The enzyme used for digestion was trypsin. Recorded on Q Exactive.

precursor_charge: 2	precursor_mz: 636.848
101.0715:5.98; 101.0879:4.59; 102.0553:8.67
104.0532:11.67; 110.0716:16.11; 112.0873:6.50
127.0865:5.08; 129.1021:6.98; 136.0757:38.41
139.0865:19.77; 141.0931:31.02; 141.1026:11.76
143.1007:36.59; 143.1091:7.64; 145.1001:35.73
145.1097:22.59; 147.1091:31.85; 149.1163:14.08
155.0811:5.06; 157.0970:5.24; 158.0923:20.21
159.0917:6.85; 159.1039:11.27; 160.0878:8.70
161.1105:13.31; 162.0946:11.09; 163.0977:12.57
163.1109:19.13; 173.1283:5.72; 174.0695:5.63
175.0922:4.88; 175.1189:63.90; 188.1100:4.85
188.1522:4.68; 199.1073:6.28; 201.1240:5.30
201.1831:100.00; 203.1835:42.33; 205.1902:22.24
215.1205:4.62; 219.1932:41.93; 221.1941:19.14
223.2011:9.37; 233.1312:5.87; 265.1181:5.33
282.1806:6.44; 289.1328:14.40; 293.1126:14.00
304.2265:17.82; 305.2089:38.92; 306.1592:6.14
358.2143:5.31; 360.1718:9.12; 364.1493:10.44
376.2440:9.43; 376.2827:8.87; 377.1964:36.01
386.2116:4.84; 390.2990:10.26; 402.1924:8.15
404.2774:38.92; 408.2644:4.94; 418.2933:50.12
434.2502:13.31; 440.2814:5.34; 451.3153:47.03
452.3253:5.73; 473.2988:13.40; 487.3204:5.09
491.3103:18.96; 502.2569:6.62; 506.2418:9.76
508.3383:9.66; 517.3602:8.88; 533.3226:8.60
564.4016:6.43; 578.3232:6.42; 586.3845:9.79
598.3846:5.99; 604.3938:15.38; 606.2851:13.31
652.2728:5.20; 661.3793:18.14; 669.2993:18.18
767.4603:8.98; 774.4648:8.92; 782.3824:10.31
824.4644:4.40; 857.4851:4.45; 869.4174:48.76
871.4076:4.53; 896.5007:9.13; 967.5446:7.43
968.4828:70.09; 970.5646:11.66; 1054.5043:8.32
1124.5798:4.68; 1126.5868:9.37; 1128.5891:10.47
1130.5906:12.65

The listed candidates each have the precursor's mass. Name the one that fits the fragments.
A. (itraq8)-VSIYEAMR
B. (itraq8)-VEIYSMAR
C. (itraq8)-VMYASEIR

Candidate A. The counts of b and y ions that match are 13 for A, 6 for B and 3 for C.

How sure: 99%
Interpreted peaks: y1 (175.1189), y2 (306.1592), y3 (377.1964), y4 (506.2418), y5 (669.2993), y6 (782.3824), y7 (869.4174), b1 (404.2774), b2 (491.3103), b3 (604.3938), b4 (767.4603), b5 (896.5007), b6 (967.5446), y1-NH3 (158.0923), y2-NH3 (289.1328), y3-NH3 (360.1718), y5-NH3 (652.2728), b2-H2O (473.2988), b3-H2O (586.3845), a1 (376.2827), internal YEA (364.1493), E immonium (102.0553), M immonium (104.0532), R-NH3 immonium (112.0873), Y immonium (136.0757)